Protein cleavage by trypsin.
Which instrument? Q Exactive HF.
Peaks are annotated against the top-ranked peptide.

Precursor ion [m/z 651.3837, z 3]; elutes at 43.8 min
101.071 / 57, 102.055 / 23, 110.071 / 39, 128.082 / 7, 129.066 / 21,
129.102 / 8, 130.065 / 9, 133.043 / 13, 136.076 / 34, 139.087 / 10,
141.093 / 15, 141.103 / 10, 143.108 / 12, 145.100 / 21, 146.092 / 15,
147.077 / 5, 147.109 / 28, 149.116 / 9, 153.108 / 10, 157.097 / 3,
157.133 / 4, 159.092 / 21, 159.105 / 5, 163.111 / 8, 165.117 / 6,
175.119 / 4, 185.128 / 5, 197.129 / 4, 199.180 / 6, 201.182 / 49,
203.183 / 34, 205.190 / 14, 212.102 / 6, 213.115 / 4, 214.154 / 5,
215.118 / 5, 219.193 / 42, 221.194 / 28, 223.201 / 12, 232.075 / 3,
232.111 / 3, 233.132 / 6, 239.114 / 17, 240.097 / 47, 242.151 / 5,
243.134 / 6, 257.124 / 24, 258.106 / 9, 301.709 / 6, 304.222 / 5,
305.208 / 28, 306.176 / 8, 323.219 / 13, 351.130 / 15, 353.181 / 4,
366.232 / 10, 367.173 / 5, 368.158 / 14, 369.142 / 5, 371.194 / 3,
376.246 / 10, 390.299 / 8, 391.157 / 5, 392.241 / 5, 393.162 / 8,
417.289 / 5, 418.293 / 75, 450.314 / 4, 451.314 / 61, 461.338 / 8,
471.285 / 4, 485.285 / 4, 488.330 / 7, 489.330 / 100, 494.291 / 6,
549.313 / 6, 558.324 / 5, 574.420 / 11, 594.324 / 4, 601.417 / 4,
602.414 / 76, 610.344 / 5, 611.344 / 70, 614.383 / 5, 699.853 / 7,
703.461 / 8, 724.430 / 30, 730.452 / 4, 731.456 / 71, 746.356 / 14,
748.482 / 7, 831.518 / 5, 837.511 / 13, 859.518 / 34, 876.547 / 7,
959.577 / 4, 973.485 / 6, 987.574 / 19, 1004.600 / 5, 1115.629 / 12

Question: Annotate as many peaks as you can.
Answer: 451.314 = y(1) +K(itraq8); 611.344 = y(2) +C(cam); 306.176 = y(2)^2; 724.430 = y(3) +I; 837.511 = y(4) +L; 418.293 = b(1) +(itraq8)-L; 489.330 = b(2) +A; 602.414 = b(3) +L; 731.456 = b(4) +E; 859.518 = b(5) +Q; 987.574 = b(6) +Q; 1115.629 = b(7) +Q; 594.324 = y(2)-17; 390.299 = a(1); 461.338 = a(2); 574.420 = a(3); 703.461 = a(4); 831.518 = a(5); 959.577 = a(6); 101.071 = imm. Q; 102.055 = imm. E; 133.043 = imm. C(cam); 305.208 = cleaved tag

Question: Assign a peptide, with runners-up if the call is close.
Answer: (itraq8)-LALEQQQLIC(cam)K(itraq8)
Posterior probability: 99%